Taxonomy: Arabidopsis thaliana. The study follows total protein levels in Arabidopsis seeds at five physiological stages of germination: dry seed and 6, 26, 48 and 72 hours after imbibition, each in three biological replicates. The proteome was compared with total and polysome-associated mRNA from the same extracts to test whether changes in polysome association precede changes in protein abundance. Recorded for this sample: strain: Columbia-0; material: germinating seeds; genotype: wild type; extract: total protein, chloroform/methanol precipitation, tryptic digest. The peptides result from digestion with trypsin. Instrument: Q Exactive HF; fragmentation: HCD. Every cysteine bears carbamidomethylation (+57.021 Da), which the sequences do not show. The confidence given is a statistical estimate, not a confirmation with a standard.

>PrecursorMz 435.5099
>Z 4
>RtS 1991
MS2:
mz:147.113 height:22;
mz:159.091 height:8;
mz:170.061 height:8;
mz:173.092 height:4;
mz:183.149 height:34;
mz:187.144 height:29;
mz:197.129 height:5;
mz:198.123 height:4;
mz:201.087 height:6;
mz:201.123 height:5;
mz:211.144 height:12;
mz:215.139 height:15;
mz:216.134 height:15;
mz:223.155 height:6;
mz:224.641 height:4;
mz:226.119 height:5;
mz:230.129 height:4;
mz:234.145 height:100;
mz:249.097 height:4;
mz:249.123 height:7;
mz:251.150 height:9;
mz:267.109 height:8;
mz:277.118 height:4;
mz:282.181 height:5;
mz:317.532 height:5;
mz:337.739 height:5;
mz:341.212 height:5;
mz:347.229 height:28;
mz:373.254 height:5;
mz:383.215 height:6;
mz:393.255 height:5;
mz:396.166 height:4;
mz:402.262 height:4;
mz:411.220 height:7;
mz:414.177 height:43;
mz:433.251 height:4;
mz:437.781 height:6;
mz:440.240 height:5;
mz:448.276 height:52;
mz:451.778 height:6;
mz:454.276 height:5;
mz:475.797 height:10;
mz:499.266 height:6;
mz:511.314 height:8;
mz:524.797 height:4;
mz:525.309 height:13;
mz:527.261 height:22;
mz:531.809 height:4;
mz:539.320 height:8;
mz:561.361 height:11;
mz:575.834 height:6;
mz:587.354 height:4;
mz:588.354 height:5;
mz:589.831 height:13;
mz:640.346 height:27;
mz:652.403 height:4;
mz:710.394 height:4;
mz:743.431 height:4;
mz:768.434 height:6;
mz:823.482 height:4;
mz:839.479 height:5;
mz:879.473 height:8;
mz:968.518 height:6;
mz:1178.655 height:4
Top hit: FEHILKPIAEITISK
Estimated confidence: almost certain
Mass error: +4.4 ppm | Explained intensity: 77% | Bond coverage: 12 of 14 | Measured neutral mass: 1738.010 Da | Order not fixed by the main ion series: F1-E2, I8-A9
Identified fragments:
147.113,y1
173.092,AE-CO internal
183.149,PI-CO internal
187.144,IT-CO internal
197.129,IT-H2O internal
201.087,AE internal
201.123,IS internal
211.144,PI internal
215.139,IT internal
216.134,y2-H2O
223.155,HI-CO internal
224.641,y4++
234.145,y2
249.097,EH-H2O internal
249.123,a2
251.150,HI internal
267.109,EH internal
277.118,b2
282.181,PIA internal
347.229,y3
396.166,b3-H2O
411.220,PIAE internal
414.177,b3
433.251,b7++
448.276,y4
499.266,a4
525.309,b9++
527.261,b4
561.361,y5
589.831,b10++
640.346,b5
743.431,y7-H2O
768.434,b6
1178.655,b10